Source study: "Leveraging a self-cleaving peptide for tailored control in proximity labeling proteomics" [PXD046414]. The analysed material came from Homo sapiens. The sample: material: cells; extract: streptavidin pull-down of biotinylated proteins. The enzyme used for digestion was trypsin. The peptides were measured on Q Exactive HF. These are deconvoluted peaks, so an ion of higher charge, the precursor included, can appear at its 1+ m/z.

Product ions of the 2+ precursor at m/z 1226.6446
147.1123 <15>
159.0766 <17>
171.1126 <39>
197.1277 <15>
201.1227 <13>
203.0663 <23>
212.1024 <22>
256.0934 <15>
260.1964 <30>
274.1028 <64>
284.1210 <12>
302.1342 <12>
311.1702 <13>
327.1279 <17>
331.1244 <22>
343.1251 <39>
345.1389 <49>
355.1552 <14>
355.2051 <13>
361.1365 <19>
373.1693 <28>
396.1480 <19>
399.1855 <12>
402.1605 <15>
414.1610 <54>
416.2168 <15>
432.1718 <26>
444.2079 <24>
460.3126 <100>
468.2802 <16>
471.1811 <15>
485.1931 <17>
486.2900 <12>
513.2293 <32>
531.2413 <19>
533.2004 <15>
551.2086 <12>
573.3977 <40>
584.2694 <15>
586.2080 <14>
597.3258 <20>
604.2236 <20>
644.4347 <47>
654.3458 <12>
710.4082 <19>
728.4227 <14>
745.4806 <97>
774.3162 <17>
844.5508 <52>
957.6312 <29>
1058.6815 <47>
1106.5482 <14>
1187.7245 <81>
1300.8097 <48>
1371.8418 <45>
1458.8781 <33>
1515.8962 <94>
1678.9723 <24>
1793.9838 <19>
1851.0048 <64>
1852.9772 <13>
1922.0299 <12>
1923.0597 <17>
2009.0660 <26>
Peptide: AVSDASAGDYGSAIETLVTAISLIK
Est. probability: 99%
Calculated mass: 2451.2745 Da
Precursor mass error: +0.1 ppm
Bonds covered: 21 of 24
Species: Homo sapiens
Order not shown by the fragments: A1-V2, S3-D4, S22-L23
What each peak is: [(147.1123, "y1+"), (159.0766, "int. AS"), (171.1126, "b2+"), (201.1227, "int. VT"), (203.0663, "int. SD"), (256.0934, "int. SDA-H2O"), (260.1964, "y2+"), (274.1028, "int. SDA"), (284.1210, "int. VSD-H2O"), (302.1342, "int. VSD"), (331.1244, "int. SAGD"), (345.1389, "int. DASA"), (361.1365, "int. SDAS"), (373.1693, "b4+"), (444.2079, "b5+"), (460.3126, "y4+"), (513.2293, "b6-H2O+"), (531.2413, "b6+"), (573.3977, "y5+"), (584.2694, "b7-H2O+"), (644.4347, "y6+"), (745.4806, "y7+"), (774.3162, "b9+"), (844.5508, "y8+"), (957.6312, "y9+"), (1058.6815, "y10+"), (1187.7245, "y11+"), (1300.8097, "y12+"), (1371.8418, "y13+"), (1458.8781, "y14+"), (1515.8962, "y15+"), (1678.9723, "y16+"), (1793.9838, "y17+"), (1851.0048, "y18+"), (1922.0299, "y19+"), (2009.0660, "y20+")]